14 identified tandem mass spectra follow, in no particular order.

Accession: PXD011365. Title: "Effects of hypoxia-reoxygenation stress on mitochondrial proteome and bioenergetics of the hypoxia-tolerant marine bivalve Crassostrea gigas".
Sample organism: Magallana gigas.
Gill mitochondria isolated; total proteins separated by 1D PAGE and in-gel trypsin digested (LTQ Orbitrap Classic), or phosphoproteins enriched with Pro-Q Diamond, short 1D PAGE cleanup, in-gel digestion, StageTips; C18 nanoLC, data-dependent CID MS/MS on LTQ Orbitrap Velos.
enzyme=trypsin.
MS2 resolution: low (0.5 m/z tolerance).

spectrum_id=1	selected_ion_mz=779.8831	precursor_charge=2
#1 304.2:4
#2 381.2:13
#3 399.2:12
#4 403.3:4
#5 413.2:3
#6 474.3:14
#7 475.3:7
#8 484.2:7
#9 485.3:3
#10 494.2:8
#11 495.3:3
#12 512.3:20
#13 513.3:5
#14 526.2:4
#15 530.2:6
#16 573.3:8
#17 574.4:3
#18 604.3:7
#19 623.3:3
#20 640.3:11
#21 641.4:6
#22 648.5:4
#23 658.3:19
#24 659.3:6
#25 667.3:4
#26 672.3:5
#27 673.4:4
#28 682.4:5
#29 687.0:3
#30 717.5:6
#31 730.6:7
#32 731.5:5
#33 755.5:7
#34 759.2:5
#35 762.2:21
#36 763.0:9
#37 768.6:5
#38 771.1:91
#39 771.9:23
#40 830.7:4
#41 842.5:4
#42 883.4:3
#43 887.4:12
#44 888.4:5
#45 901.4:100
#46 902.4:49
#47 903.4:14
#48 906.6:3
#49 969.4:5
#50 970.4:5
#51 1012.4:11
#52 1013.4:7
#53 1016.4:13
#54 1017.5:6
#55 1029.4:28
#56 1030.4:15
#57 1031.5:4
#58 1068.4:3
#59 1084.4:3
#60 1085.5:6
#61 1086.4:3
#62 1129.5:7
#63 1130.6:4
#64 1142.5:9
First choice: EGTEIQPSLEDVNK (firm)
Intensity explained: 60%
Backbone bonds with an ion: 7 of 13
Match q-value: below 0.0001
Fragment assignments: 399.2 [b4-H2O+] | 512.3 [b5-H2O+] | 513.3 [b5-H2O+ isotope] | 530.2 [b5+] | 604.3 [y5+] | 640.3 [b6-H2O+] | 658.3 [b6+] | 659.3 [b6+ isotope] | 717.5 [y6+] | 755.5 [b7+] | 771.1 [parent-H2O++] | 842.5 [b8+] | 883.4 [y8-H2O+] | 901.4 [y8+] | 902.4 [y8+ isotope] | 1012.4 [y9-NH3+] | 1013.4 [y9-NH3+ isotope] | 1029.4 [y9+] | 1030.4 [y9+ isotope] | 1084.4 [b10+] | 1142.5 [y10+]

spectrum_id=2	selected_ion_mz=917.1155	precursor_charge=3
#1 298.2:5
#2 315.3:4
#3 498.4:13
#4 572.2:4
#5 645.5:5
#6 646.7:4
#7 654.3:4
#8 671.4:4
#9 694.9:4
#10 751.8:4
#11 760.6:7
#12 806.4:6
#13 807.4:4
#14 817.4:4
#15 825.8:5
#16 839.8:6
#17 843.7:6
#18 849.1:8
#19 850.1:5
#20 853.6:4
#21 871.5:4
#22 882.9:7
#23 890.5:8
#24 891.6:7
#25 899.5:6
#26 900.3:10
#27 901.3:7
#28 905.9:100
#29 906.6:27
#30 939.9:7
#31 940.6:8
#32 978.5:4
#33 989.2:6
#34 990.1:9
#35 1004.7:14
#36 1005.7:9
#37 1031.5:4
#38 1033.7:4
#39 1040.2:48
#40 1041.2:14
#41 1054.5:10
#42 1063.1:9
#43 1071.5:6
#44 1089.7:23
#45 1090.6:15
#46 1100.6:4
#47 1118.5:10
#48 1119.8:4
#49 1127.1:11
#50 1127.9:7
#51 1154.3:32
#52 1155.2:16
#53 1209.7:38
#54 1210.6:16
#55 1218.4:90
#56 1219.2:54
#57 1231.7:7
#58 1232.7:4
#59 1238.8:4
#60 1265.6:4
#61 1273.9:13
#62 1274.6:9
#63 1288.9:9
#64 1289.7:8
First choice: WQQEVAETVFEAINQDTDKLEQK (good)
Intensity explained: 33%
Backbone bonds with an ion: 9 of 22
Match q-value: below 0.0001
Fragment assignments: 298.2 [b2-NH3+] | 315.3 [b2+] | 572.2 [b4+] | 645.5 [y5+] | 654.3 [b5-NH3+] | 671.4 [b5+] | 760.6 [y6+] | 839.8 [y14++] | 871.5 [b7+] | 1004.7 [y17++] | 1040.2 [y18++] | 1054.5 [b9-NH3+] | 1071.5 [b9+] | 1089.7 [y19++] | 1154.3 [y20++] | 1218.4 [y21++ or y10+]

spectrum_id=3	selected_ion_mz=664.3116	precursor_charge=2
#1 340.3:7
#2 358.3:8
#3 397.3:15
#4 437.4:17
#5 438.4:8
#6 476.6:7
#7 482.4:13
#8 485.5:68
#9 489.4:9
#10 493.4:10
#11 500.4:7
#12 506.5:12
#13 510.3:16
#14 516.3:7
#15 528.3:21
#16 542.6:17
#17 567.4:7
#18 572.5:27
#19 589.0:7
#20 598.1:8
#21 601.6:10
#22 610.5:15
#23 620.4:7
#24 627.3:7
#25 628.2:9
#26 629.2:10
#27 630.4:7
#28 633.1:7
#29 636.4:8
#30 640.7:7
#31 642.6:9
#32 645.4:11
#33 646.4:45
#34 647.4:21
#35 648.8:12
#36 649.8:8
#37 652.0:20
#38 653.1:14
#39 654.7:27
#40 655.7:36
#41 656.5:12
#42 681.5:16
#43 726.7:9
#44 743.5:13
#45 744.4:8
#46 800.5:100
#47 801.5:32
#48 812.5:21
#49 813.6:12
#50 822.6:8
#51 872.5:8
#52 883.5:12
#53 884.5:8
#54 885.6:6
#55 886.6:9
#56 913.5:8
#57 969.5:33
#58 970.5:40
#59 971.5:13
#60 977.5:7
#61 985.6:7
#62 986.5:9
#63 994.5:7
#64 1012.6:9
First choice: EDIGIGSYSVC[Carbamidomethyl]K (firm)
Intensity explained: 35%
Backbone bonds with an ion: 6 of 11
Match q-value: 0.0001
Fragment assignments: 340.3 [b3-H2O+] | 358.3 [b3+] | 397.3 [b4-H2O+] | 493.4 [y4+] | 500.4 [a5+] | 510.3 [b5-H2O+] | 528.3 [b5+] | 542.6 [y10++] | 567.4 [b6-H2O+] | 655.7 [parent-H2O++] | 743.5 [y6+] | 800.5 [y7+] | 801.5 [y7+ isotope] | 913.5 [y8+] | 970.5 [y9+] | 971.5 [y9+ isotope]

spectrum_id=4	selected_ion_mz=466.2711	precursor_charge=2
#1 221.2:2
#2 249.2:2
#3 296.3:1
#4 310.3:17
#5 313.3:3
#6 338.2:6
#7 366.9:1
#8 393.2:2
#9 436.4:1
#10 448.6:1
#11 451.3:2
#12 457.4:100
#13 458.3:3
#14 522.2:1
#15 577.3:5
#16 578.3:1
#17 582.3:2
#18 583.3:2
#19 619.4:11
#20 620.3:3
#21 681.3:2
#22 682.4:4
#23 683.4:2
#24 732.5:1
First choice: QALPALYR (firm)
Intensity explained: 84%
Backbone bonds with an ion: 3 of 7
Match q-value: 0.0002
Fragment assignments: 310.3 [y5++] | 313.3 [b3+] | 338.2 [y2+] | 451.3 [y3+] | 457.4 [parent-H2O++] | 577.3 [b6-NH3+] | 578.3 [b6-NH3+ isotope] | 619.4 [y5+] | 620.3 [y5+ isotope]

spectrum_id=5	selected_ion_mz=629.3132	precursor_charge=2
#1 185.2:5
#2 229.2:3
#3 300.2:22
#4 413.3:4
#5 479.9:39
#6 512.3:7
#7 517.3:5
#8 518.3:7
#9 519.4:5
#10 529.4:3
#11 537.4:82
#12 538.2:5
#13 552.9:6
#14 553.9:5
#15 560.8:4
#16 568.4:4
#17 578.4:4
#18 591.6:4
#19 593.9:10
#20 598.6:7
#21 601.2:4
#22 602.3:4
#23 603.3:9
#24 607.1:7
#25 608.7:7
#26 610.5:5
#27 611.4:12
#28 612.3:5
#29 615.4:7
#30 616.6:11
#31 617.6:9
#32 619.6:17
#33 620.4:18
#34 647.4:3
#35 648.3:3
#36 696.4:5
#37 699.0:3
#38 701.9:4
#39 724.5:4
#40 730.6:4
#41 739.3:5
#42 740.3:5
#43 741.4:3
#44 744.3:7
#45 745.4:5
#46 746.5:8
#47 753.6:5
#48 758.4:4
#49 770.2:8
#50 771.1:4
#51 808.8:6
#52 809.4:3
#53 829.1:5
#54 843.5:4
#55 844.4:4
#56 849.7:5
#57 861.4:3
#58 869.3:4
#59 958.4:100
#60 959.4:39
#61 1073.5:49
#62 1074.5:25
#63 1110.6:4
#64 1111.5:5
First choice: ALDPDLDEIEK (firm)
Intensity explained: 65%
Backbone bonds with an ion: 8 of 10
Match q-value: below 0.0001
Fragment assignments: 185.2 [b2+] | 300.2 [b3+] | 479.9 [y8++] | 512.3 [b5+] | 518.3 [y4+] | 537.4 [y9++] | 593.9 [y10++] | 615.4 [y5-H2O+] | 620.4 [parent-H2O++] | 740.3 [b7+] | 746.5 [y6+] | 843.5 [y7-H2O+] | 844.4 [y7-NH3+] | 861.4 [y7+] | 869.3 [b8+] | 958.4 [y8+] | 959.4 [y8+ isotope] | 1073.5 [y9+] | 1074.5 [y9+ isotope] | 1111.5 [b10+]

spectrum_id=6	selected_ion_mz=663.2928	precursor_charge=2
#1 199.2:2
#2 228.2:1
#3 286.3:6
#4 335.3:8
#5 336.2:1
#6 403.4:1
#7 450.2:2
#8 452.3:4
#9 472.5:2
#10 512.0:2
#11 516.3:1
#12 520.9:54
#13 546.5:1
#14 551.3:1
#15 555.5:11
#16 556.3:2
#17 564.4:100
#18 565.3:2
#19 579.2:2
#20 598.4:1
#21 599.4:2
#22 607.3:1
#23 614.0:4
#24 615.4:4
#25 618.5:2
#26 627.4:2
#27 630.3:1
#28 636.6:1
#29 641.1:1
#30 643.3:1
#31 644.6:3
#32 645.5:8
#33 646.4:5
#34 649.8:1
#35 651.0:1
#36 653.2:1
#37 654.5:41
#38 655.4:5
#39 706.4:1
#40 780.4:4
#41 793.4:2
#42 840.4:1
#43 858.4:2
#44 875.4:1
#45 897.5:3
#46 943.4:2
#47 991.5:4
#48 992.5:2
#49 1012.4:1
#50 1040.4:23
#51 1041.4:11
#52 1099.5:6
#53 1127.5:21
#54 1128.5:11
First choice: VVSPYNSEDC[Carbamidomethyl]R (firm)
Intensity explained: 78%
Backbone bonds with an ion: 5 of 10
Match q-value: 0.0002
Fragment assignments: 286.3 [b3+] | 335.3 [y2+] | 520.9 [y8++] | 555.5 [y9-H2O++] | 564.4 [y9++] | 614.0 [y10++] | 654.5 [parent-H2O++] | 780.4 [y6+] | 991.5 [b9+] | 992.5 [b9+ isotope] | 1040.4 [y8+] | 1041.4 [y8+ isotope] | 1127.5 [y9+] | 1128.5 [y9+ isotope]

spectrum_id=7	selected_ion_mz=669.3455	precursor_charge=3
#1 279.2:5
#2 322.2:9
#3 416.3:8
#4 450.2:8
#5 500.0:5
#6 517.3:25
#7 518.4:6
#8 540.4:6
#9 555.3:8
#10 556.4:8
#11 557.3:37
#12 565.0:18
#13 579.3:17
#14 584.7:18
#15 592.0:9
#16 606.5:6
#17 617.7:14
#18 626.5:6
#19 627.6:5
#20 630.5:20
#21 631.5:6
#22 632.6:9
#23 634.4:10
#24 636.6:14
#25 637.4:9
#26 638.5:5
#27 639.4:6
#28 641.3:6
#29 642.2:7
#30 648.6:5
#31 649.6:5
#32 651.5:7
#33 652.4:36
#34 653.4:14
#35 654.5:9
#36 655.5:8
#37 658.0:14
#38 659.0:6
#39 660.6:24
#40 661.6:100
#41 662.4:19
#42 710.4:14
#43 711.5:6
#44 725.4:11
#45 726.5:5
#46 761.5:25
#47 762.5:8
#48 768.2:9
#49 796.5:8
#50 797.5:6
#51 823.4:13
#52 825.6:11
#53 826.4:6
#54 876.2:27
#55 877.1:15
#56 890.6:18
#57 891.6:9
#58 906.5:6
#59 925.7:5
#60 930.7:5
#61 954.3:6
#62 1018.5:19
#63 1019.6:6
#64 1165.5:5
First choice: VGVTDNTHTTAIAAVEAAHK (firm)
Intensity explained: 22%
Backbone bonds with an ion: 11 of 19
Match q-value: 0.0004
Fragment assignments: 555.3 [y5+] | 584.7 [y17+++] | 592.0 [y12++] | 617.7 [y18+++] | 636.6 [y19+++] | 641.3 [b13++] | 660.6 [y13++] | 725.4 [y7+] | 768.2 [y15++] | 796.5 [y8+] | 825.6 [y16++] | 876.2 [y17++] | 925.7 [y18++] | 930.7 [b19++] | 954.3 [y19++]

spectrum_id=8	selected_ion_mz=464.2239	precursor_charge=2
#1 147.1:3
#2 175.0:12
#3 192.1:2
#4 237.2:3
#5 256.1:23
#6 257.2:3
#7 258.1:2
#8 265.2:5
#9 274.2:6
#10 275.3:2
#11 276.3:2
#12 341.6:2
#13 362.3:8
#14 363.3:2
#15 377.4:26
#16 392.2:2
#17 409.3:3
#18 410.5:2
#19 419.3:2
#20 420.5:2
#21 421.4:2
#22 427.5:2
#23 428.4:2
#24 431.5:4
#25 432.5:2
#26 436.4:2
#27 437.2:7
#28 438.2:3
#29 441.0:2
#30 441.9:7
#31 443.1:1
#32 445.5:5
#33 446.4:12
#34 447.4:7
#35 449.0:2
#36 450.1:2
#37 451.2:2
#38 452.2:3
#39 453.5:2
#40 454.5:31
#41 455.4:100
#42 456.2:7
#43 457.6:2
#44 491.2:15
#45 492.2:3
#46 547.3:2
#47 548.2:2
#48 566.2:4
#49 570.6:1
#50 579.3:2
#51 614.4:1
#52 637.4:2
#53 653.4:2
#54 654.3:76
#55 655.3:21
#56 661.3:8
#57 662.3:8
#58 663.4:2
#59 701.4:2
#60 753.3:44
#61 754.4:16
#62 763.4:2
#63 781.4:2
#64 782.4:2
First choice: SSVYESQK (firm)
Intensity explained: 68%
Backbone bonds with an ion: 6 of 7
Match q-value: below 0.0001
Fragment assignments: 175.0 [b2+] | 256.1 [b3-H2O+] | 274.2 [b3+] | 362.3 [y3+] | 363.3 [y3+ isotope] | 377.4 [y6++] | 437.2 [b4+] | 455.4 [parent-H2O++] | 491.2 [y4+] | 492.2 [y4+ isotope] | 548.2 [b5-H2O+] | 566.2 [b5+] | 653.4 [b6+] | 654.3 [y5+] | 655.3 [y5+ isotope] | 753.3 [y6+] | 754.4 [y6+ isotope] | 781.4 [b7+]

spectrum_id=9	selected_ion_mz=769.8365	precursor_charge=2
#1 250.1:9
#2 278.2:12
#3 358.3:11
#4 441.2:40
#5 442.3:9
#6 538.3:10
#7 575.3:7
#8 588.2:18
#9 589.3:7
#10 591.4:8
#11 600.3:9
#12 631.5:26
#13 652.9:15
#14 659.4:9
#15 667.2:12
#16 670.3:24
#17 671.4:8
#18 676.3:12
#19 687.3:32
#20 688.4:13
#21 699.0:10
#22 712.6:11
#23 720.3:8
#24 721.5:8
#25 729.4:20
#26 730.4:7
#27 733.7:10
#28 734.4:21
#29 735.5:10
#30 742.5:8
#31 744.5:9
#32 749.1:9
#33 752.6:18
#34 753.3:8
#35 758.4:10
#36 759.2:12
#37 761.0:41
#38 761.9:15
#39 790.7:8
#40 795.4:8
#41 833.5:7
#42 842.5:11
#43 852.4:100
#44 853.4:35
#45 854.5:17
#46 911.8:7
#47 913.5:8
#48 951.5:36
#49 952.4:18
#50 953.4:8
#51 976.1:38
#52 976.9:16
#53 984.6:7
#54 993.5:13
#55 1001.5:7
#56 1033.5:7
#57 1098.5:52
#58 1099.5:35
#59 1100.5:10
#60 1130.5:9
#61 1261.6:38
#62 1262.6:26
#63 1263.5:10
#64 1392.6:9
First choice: NYYFVGQEEMMK (firm)
Intensity explained: 62%
Backbone bonds with an ion: 9 of 11
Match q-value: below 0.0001
Fragment assignments: 250.1 [a2+] | 278.2 [b2+ or y2+] | 441.2 [b3+] | 442.3 [b3+ isotope] | 538.3 [y4+] | 588.2 [b4+] | 589.3 [b4+ isotope] | 631.5 [y10++] | 659.4 [a5+] | 667.2 [y5+] | 670.3 [b5-NH3+] | 671.4 [b5-NH3+ isotope] | 687.3 [b5+] | 688.4 [b5+ isotope] | 744.5 [b6+] | 761.0 [parent-H2O++] | 795.4 [y6+] | 852.4 [y7+] | 853.4 [y7+ isotope] | 951.5 [y8+] | 952.4 [y8+ isotope] | 984.6 [b8-NH3+] | 1001.5 [b8+] | 1098.5 [y9+] | 1099.5 [y9+ isotope] | 1130.5 [b9+] | 1261.6 [y10+] | 1262.6 [y10+ isotope] | 1392.6 [b11+]

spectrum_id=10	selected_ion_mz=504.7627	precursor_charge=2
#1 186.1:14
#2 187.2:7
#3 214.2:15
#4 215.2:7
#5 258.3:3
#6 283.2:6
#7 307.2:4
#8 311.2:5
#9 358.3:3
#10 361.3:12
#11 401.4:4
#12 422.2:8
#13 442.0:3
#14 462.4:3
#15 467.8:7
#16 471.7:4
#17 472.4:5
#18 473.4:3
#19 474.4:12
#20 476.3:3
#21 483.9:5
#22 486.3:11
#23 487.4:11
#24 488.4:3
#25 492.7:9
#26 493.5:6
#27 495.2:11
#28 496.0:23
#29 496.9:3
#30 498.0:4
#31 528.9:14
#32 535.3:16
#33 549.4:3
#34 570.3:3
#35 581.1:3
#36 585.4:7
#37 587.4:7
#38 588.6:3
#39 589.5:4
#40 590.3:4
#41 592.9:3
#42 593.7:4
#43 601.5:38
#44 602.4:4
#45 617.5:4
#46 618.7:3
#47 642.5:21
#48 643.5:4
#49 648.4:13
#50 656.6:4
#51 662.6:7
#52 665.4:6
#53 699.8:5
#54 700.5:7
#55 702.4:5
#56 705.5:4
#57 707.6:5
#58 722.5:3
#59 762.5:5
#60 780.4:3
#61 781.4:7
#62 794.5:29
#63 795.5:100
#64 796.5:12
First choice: NVFILDC[Carbamidomethyl]K (firm)
Intensity explained: 42%
Backbone bonds with an ion: 5 of 7
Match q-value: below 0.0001
Fragment assignments: 186.1 [a2+] | 214.2 [b2+] | 307.2 [y2+] | 361.3 [b3+] | 422.2 [y3+] | 474.4 [b4+] | 496.0 [parent-H2O++] | 535.3 [y4+] | 570.3 [b5-NH3+] | 587.4 [b5+] | 648.4 [y5+] | 702.4 [b6+] | 795.5 [y6+] | 796.5 [y6+ isotope]

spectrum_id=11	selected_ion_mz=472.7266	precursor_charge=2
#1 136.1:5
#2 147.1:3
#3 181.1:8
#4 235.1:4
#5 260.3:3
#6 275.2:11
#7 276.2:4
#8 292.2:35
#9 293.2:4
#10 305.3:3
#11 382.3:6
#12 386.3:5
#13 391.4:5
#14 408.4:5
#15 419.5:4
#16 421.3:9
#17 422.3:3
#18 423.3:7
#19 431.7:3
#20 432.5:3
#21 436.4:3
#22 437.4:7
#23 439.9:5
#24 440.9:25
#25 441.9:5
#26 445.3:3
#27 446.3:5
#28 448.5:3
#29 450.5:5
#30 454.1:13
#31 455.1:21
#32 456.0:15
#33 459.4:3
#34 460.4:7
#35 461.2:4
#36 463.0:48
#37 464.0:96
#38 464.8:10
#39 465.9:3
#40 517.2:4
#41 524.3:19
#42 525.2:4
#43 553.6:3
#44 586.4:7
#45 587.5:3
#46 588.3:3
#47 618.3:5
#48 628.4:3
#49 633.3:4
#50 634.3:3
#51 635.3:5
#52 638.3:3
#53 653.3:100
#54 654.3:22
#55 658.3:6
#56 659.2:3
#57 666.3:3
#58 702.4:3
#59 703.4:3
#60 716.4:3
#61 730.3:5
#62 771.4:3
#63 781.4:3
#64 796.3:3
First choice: YQETFTR (firm)
Intensity explained: 49%
Backbone bonds with an ion: 5 of 6
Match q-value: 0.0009
Fragment assignments: 275.2 [b2-NH3+] | 276.2 [y2+] | 292.2 [b2+] | 421.3 [b3+] | 422.3 [b3+ isotope] | 423.3 [y3+] | 464.0 [parent-H2O++] | 524.3 [y4+] | 525.2 [y4+ isotope] | 653.3 [y5+] | 654.3 [y5+ isotope] | 781.4 [y6+]

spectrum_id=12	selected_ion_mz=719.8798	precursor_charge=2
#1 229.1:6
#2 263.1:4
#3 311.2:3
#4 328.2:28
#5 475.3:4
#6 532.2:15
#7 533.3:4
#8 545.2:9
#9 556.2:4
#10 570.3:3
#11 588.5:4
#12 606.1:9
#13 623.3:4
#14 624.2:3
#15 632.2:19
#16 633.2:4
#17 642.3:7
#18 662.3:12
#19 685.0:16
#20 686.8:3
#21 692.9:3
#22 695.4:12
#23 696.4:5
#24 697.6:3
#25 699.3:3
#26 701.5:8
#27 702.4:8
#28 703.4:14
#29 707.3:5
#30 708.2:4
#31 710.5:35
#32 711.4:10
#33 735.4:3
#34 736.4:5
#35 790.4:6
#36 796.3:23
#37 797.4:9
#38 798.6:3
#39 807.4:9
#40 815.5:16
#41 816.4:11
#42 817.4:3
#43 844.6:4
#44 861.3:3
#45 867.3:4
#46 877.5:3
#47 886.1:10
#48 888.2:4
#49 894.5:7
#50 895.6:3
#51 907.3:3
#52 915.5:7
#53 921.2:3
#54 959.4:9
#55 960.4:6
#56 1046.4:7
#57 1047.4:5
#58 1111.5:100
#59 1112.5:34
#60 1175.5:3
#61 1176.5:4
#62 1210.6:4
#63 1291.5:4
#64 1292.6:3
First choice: NNVPVVLASPEDGK (firm)
Intensity explained: 55%
Backbone bonds with an ion: 7 of 13
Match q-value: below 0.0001
Fragment assignments: 229.1 [b2+] | 311.2 [b3-NH3+] | 328.2 [b3+] | 545.2 [y5+] | 606.1 [y12++] | 623.3 [b6+] | 632.2 [y6+] | 633.2 [y6+ isotope] | 703.4 [y7+] | 710.5 [parent-H2O++] | 736.4 [b7+] | 790.4 [b8-NH3+] | 807.4 [b8+] | 816.4 [y8+] | 817.4 [y8+ isotope] | 877.5 [b9-NH3+] | 894.5 [b9+] | 895.6 [b9+ isotope] | 915.5 [y9+] | 1111.5 [y11+] | 1112.5 [y11+ isotope] | 1210.6 [y12+]

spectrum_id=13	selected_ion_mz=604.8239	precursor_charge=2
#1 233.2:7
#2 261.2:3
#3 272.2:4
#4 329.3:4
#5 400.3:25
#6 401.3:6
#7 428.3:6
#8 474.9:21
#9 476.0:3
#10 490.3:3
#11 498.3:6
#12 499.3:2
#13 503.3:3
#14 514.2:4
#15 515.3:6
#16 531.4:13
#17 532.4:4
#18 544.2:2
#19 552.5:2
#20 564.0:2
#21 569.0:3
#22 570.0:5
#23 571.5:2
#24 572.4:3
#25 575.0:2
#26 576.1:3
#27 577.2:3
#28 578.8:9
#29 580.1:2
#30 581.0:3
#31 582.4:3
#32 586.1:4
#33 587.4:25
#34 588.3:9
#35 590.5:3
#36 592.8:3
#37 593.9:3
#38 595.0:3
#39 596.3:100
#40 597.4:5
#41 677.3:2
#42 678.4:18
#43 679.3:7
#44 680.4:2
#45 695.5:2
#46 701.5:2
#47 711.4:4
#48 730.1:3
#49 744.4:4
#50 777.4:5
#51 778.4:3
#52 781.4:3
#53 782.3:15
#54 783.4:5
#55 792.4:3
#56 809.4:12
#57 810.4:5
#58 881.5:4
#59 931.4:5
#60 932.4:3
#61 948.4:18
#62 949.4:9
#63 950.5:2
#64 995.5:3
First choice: FIGNVYDKPR (firm)
Intensity explained: 40%
Backbone bonds with an ion: 6 of 9
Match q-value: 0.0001
Fragment assignments: 233.2 [a2+] | 261.2 [b2+] | 272.2 [y2+] | 400.3 [y3+] | 401.3 [y3+ isotope] | 474.9 [y8++] | 498.3 [y4-NH3+] | 499.3 [y4-NH3+ isotope] | 503.3 [a5+] | 514.2 [b5-NH3+] | 515.3 [y4+] | 531.4 [y9++ or b5+] | 677.3 [b6-NH3+] | 678.4 [y5+] | 679.3 [y5+ isotope] | 777.4 [y6+] | 778.4 [y6+ isotope] | 781.4 [a7+] | 792.4 [b7-NH3+] | 809.4 [b7+] | 810.4 [b7+ isotope] | 948.4 [y8+] | 949.4 [y8+ isotope]

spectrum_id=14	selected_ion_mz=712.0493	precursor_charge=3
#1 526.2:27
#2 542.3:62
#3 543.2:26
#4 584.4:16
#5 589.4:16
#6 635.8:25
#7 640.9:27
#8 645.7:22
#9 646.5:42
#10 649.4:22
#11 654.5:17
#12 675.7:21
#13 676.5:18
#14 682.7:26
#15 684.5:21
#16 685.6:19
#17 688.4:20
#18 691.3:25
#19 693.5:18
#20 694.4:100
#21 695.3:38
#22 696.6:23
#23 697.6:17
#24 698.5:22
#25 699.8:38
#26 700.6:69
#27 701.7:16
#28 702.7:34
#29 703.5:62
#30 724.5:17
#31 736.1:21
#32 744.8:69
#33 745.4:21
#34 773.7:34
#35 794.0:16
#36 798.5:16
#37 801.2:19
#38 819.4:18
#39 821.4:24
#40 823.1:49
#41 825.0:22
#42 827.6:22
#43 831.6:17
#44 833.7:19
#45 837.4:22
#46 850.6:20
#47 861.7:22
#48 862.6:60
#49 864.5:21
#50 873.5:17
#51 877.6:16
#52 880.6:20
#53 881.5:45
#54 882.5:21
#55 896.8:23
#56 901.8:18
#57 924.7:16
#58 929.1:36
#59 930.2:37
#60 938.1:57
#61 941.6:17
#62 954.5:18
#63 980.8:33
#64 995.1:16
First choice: NYESETILDQNIDILILK (good)
Intensity explained: 16%
Backbone bonds with an ion: 8 of 17
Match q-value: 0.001
Fragment assignments: 649.4 [y11++] | 654.5 [b11++] | 819.4 [b7-H2O+] | 825.0 [b14++] | 827.6 [y7+] | 837.4 [b7+] | 864.5 [y15++] | 881.5 [b15++] | 929.1 [y16++] | 938.1 [b16++] | 941.6 [y8+]